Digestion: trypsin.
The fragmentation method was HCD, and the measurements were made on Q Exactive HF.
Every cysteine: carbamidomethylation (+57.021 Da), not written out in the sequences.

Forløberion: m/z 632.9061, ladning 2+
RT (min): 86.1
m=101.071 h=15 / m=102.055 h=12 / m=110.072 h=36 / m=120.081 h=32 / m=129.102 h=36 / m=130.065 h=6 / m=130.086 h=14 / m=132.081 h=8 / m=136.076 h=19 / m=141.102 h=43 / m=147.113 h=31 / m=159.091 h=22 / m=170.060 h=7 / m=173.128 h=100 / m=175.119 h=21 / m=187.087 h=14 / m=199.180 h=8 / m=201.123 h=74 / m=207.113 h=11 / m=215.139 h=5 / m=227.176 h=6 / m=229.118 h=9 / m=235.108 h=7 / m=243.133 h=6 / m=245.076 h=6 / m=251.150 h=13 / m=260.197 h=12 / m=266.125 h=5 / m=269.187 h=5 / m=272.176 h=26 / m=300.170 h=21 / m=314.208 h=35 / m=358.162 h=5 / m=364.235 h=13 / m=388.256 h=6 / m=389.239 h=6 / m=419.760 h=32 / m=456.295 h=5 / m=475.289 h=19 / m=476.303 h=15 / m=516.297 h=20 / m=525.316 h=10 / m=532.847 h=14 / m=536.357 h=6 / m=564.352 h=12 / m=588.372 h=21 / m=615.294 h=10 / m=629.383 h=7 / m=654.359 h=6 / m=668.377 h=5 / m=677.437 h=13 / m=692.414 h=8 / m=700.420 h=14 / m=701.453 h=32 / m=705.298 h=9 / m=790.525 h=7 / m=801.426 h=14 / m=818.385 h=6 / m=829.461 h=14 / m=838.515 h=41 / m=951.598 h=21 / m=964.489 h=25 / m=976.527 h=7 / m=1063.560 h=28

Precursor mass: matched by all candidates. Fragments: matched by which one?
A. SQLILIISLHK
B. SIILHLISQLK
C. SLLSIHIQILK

Best fit: B

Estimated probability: 99%
Annotated peaks:
m/z 147.113: y1
m/z 260.197: y2
m/z 388.256: y3
m/z 475.289: y4
m/z 588.372: y5
m/z 701.453: y6
m/z 838.515: y7
m/z 419.760: y7++
m/z 951.598: y8
m/z 476.303: y8++
m/z 532.847: y9++
m/z 201.123: b2
m/z 314.208: b3
m/z 564.352: b5
m/z 677.437: b6
m/z 790.525: b7
m/z 129.102: y1-H2O
m/z 130.086: y1-NH3
m/z 173.128: a2
m/z 536.357: a5
m/z 199.180: int(II-CO)
m/z 227.176: int(II)
m/z 251.150: int(LH)
m/z 364.235: int(ILH)
m/z 101.071: immonium Q
m/z 110.072: immonium H